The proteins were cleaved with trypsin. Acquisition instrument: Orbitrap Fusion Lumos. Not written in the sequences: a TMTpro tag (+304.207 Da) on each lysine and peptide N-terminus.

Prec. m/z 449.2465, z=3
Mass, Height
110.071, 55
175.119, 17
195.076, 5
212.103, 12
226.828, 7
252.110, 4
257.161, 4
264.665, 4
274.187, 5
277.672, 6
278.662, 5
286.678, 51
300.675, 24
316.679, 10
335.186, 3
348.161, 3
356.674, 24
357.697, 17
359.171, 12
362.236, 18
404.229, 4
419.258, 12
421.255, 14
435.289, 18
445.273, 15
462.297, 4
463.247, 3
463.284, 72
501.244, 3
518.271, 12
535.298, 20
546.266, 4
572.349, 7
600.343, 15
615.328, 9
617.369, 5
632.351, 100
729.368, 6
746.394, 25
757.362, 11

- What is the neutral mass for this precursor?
  With 1.00728 as the proton mass, (m/z − 1.00728) × 3 = 1344.718 Da.

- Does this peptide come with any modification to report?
  No, none to report.

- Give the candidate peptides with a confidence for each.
  GTHNPNFVR
Confidence: 99%

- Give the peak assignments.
  y1 = 175.119; y2 = 274.187; y3 = 421.255; y4 = 535.298; y5 = 632.351; y5^2 = 316.679; y6 = 746.394; b1 = 362.236; b2 = 463.284; b3 = 600.343; b3^2 = 300.675; b4^2 = 357.697; b6^2 = 463.247; y2-17 = 257.161; y3-17 = 404.229; y4-17 = 518.271; y5-17 = 615.328; y6-17 = 729.368; b2-18 = 445.273; a2 = 435.289; a3 = 572.349; NP internal = 212.103; HN internal = 252.110; PNF internal = 359.171; imm. H = 110.071

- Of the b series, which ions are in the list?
  b1, b2, b3, b4 and b6.